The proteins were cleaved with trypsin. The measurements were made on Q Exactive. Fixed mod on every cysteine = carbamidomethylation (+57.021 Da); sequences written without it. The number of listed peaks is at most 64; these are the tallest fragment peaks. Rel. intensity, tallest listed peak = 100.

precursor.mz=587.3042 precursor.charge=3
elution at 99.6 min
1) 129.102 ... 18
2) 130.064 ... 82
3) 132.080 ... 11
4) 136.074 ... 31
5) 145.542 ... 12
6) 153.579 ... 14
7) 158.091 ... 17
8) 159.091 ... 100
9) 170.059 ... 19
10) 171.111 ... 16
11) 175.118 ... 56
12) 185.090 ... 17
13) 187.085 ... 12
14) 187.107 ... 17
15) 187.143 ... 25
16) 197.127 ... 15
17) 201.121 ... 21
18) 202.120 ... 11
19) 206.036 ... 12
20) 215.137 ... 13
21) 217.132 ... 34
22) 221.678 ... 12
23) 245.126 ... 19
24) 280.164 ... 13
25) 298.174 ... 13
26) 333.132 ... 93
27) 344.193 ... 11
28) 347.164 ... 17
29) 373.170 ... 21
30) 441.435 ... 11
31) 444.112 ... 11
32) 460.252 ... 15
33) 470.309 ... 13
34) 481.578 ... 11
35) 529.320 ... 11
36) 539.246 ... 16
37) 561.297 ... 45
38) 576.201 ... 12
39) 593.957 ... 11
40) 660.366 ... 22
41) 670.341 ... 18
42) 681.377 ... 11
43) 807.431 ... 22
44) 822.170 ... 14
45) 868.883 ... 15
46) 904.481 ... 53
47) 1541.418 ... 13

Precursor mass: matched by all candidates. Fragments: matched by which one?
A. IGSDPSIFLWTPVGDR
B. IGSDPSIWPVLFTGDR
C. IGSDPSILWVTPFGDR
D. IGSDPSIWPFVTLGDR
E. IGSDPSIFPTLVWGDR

The peptide is IGSDPSIWPFVTLGDR (D).

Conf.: confident
Assigned peaks: y1 at 175.118 | y3 at 347.164 | y4 at 460.252 | y5 at 561.297 | y6 at 660.366 | y7 at 807.431 | y8 at 904.481 | b2 at 171.111 | b4 at 373.170 | b7 at 670.341 | y1-17 at 158.091 | b6-18 at 539.246 | int. PSI-18 at 280.164 | int. PSI at 298.174 | int. PFV at 344.193 | imm(W) at 159.091